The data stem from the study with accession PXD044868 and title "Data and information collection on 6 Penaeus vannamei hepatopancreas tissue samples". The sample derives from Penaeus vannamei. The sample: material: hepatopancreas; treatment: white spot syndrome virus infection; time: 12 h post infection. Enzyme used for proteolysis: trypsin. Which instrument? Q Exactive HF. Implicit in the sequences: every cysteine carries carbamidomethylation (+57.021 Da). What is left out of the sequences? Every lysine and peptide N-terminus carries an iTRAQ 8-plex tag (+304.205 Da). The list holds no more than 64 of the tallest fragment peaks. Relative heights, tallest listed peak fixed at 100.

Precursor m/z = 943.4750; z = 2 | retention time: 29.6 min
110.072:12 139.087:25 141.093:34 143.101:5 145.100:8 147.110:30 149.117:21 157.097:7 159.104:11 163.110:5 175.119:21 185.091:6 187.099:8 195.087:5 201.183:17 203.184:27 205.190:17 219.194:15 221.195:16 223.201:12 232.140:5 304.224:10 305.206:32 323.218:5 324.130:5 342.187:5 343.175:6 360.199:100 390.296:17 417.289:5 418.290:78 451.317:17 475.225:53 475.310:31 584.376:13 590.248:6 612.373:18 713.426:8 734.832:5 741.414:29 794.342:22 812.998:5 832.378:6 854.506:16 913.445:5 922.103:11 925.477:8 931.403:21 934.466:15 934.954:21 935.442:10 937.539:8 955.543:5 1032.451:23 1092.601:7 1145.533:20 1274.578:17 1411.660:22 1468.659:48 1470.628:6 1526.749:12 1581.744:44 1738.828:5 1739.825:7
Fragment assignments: 175.119 [y1], 232.140 [y2], 360.199 [y3], 475.225 [y4], 590.248 [y5], 794.342 [y7], 931.403 [y8], 1032.451 [y9], 1145.533 [y10], 1274.578 [y11], 1468.659 [y13], 734.832 [y13++], 418.290 [b1], 475.310 [b2], 612.373 [b3], 741.414 [b4], 854.506 [b5], 955.543 [b6], 1092.601 [b7], 1526.749 [b11], 342.187 [y3-H2O], 343.175 [y3-NH3], 937.539 [b6-H2O], 390.296 [a1], 584.376 [a3], 713.426 [a4], 934.466 [precursor-H2O++], 934.954 [precursor-NH3++], 195.087 [GH internal], 324.130 [GHE internal], 110.072 [imm. H]
Best hit: IGHEITHGFDDQGR
Conf.: 0.99
Alternatives: none found
PTMs: only the fixed ones; Molecular formula: C74[13C]7H124N25[15N]O26; Theoretical neutral mass: 1884.9385 Da; Mass error: -1.6 ppm; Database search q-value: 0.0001; Source protein: Endothelin-converting enzyme 1 (C7M84_021305, A0A3R7LPK0); Residues: 633-646; Species: Penaeus vannamei; Measured neutral mass: 1884.935 Da